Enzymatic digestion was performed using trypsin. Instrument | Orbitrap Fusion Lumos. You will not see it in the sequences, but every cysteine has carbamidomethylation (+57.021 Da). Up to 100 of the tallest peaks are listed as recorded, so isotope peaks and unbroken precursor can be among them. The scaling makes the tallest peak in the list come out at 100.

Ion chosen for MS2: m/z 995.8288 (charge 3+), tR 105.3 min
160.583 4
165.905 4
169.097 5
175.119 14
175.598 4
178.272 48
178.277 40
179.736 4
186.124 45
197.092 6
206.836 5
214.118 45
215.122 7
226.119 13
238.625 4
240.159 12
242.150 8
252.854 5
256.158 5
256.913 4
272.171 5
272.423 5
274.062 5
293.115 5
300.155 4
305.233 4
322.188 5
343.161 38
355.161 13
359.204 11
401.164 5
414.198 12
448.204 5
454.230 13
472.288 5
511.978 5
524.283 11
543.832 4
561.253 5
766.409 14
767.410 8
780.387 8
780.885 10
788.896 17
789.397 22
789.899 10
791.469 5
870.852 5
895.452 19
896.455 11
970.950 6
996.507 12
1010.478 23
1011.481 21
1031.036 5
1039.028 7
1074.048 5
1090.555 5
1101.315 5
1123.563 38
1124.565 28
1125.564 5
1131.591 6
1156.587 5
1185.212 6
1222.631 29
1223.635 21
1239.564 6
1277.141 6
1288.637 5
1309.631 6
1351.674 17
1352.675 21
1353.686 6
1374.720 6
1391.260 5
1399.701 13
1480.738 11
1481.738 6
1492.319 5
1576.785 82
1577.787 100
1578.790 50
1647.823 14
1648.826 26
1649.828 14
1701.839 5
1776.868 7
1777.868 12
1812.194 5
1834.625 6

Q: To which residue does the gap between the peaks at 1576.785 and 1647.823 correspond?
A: Difference 71.038, in line with alanine (A) (residue mass 71.037).

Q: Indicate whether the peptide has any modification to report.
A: Yes, this peptide carries oxidation on M8.

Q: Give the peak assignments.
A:
y1+ +R	175.119
y2+ +F	322.188
y4+ +TT	524.283
y6+ +LE	766.409
y7+ +E	895.452
y8+ +D	1010.478
y9+ +I	1123.563
y10+ +V	1222.631
y11+ +E	1351.674
y13+ +PQ	1576.785
y13++	788.896
y14+ +A	1647.823
y15+ +E	1776.868
y13-NH3++	780.387
int. VEA	300.155
int. NVE	343.161
int. PQE	355.161
int. NVEA	414.198
int. PQEV	454.230
y6+ isotope	767.410
y13-NH3++ isotope	780.885
y13++ isotope	789.397
y13++ 2nd isotope	789.899
y7+ isotope	896.455
y8+ isotope	1011.481
y9+ isotope	1124.565
y9+ 2nd isotope	1125.564
y10+ isotope	1223.635
y11+ isotope	1352.675
y11+ 2nd isotope	1353.686
y13+ isotope	1577.787
y13+ 2nd isotope	1578.790
y14+ isotope	1648.826
y14+ 2nd isotope	1649.828
y15+ isotope	1777.868

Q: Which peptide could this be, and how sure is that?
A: HKAHYVLM(ox)NVEAPQEVIDELETTFR
Reliability: 0.85
Alternatives: H(ox)KAHYVLMNVEAPQEVIDELETTFR (0.10)
Same sequence; the site is what is uncertain.

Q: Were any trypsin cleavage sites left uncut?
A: 1, C-terminal to K2.